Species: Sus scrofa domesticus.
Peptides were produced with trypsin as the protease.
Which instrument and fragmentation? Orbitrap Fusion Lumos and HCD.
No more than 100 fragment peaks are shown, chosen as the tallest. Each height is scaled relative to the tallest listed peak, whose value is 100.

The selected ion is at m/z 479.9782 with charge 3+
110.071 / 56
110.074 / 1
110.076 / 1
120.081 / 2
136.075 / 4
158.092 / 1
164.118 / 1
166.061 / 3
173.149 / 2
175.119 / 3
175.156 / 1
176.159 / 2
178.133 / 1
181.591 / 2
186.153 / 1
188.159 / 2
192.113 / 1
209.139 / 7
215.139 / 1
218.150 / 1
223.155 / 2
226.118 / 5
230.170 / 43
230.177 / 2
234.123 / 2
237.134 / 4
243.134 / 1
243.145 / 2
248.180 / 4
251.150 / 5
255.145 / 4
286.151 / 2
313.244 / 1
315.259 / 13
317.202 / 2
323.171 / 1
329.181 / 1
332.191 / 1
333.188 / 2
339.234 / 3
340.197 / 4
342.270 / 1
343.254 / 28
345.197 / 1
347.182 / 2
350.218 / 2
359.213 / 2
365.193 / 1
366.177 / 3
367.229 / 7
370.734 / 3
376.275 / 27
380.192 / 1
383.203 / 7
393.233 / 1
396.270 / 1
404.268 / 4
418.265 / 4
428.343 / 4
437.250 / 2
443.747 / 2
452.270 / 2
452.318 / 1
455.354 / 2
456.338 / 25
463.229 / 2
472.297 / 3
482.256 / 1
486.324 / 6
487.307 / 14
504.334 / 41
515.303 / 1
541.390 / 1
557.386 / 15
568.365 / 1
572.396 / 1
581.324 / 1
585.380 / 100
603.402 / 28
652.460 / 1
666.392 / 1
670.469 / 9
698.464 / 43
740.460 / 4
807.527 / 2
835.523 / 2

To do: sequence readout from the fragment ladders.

Converting the precursor at m/z 479.9782 (3+) to neutral mass gives 1436.913 Da.

y ladder (C-terminus first), start = water + proton (19.018):
y1 376.275: +357.257 = K(+229.16)
y2 504.334: +128.059 = Q
y3 603.402: +99.068 = V
y4 740.460: +137.058 = H
What is left from the last y ion to MH+: 697.46 = an unread stretch

Starting from a proton (1.007), the b series reads from the N-terminus:
b1 343.254: +342.247 = L/I with the terminal +229.16
b2 456.338: +113.084 = L/I
b3 585.380: +129.042 = E
b4 698.464: +113.084 = L/I
b5 835.523: +137.059 = H
Delta (MH+ - H2O - last b): 584.39 = an unread stretch

This spectrum was matched to (tmt)-IIELHVQK(tmt), which has a computed mass of 1436.912 Da. The mass differences alone cannot distinguish L from I.

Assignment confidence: 99%
Matched peaks: 110.071: imm. H, 209.139: internal HV-CO, 215.139: internal IE-CO, 223.155: internal LH-CO, 230.170: intact tag, 237.134: internal HV, 243.134: internal IE, 251.150: internal LH, 315.259: a1, 343.254: b1, 350.218: internal LHV, 365.193: internal HVQ, 370.734: y4++, 376.275: y1, 380.192: internal ELH, 418.265: b5++, 428.343: a2, 456.338: b2, 486.324: y2-H2O, 487.307: y2-NH3, 504.334: y2, 557.386: a3, 585.380: b3, 603.402: y3, 670.469: a4, 698.464: b4, 740.460: y4, 807.527: a5, 835.523: b5